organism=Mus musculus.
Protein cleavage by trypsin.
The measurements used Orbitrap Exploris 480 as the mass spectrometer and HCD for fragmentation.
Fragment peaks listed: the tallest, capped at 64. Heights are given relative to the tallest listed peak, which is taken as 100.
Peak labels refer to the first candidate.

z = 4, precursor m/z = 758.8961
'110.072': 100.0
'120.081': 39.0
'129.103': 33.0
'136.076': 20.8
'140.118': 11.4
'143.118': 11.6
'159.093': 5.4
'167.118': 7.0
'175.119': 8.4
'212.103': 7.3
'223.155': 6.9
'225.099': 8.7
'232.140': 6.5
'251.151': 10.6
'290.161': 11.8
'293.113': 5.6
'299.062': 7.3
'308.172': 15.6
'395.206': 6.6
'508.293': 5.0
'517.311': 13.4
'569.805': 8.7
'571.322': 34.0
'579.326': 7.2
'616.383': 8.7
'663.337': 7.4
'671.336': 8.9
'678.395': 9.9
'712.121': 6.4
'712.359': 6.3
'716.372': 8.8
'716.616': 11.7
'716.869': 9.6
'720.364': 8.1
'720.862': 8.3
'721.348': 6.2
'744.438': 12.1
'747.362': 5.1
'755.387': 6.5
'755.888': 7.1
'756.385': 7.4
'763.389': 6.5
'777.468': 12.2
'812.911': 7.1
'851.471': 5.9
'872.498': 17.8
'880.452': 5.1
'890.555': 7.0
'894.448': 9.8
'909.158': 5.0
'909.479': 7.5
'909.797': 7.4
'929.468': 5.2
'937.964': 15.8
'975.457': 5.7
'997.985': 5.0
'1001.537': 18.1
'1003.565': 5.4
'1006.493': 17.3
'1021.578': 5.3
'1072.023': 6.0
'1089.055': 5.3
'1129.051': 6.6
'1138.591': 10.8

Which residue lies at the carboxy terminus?
Arginine, symbol R.

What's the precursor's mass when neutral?
That works out to 3031.555 Da: (m/z − 1.00728) × 4.

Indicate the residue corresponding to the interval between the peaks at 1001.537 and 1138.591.
The gap comes to 137.054. The residue that fits is histidine (H), residue mass 137.059.

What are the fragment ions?
175.119 y1, 517.311 y5, 616.383 y6, 744.438 y7, 872.498 y8, 1001.537 y9, 1138.591 y10, 569.805 y10^2+, 812.911 y14^2+, 894.448 y15^2+, 937.964 y16^2+, 1006.493 y17^2+, 671.336 y17^3+, 1072.023 y18^2+, 716.372 y25^4+, 308.172 b3, 395.206 b4, 508.293 b5, 579.326 b6, 290.161 b6^2+, 678.395 b7, 777.468 b8, 890.555 b9, 1021.578 b10, 755.387 b14^2+, 997.985 y17-NH3^2+, 1003.565 b10-H2O, 143.118 a2, 223.155 IH-CO internal, 225.099 HS internal, 251.151 IH internal, 110.072 imm H, 136.076 imm Y, 159.093 imm W, 755.888 b14^2+ M+1, 756.385 b14^2+ M+2

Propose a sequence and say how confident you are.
{"GIHSLAVVLMHSYTWAQHEQQVGTLAR": "99%"}